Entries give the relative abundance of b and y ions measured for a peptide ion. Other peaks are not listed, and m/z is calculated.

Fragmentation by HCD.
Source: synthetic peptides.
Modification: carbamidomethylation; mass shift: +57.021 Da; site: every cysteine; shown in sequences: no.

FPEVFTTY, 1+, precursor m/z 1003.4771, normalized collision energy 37
182.081 5 y1
245.128 61 b2
283.129 11 y2
374.171 100 b3
473.239 29 b4
620.308 2 b5

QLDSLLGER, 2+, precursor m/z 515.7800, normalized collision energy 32
175.119 20 y1
242.150 9 b2
294.179 2 y5 2+
304.162 5 y2
357.177 3 b3
361.183 85 y3
474.267 92 y4
587.351 29 y5
674.383 47 y6
789.410 100 y7
902.494 12 y8

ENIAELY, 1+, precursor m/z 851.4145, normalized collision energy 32
182.081 14 y1
244.093 100 b2
295.165 21 y2
357.177 62 b3
428.214 33 b4
557.257 27 b5
670.341 5 b6

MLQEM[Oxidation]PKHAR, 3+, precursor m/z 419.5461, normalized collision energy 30
175.119 100 y1
245.132 12 b2
246.156 6 y2
304.685 15 y5 2+
378.203 13 y6 2+
383.215 39 y3
442.724 22 y7 2+
506.753 34 y8 2+
511.310 6 y4
563.295 60 y9 2+
608.363 66 y5
755.398 16 y6
884.441 27 y7

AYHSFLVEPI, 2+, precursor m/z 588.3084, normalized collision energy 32
132.102 7 y1
229.155 100 y2
372.167 12 b3
459.199 9 b4
606.267 12 b5
719.351 23 b6
818.420 13 b7
947.462 12 b8

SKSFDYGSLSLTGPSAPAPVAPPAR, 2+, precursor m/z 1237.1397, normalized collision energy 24
175.119 15 y1
216.134 7 b2
440.262 100 y4
511.299 44 y5
565.262 65 b5
707.420 45 y7
728.325 17 b6
778.457 10 y8
785.346 8 b7
872.378 11 b8
875.510 94 y9
946.547 23 y10
985.463 25 b9
1072.495 18 b10
1086.060 7 y22 2+
1130.632 46 y12
1185.579 38 b11
1187.653 82 y13
1286.626 49 b12
1288.701 65 y14
1343.648 23 b13
1401.785 25 y15
1488.817 32 y16
1598.770 30 b16
1601.901 10 y17
1745.954 25 y19
1766.859 20 b18
1909.018 27 y20
1962.981 8 b20

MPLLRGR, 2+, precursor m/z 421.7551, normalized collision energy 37
175.119 23 y1
229.101 7 b2
232.140 13 y2
251.166 4 y4 2+
307.708 8 y5 2+
342.185 10 b3
356.235 100 y6 2+
388.242 3 y3
501.326 10 y4
611.370 1 b5
614.410 11 y5
668.391 2 b6
711.462 14 y6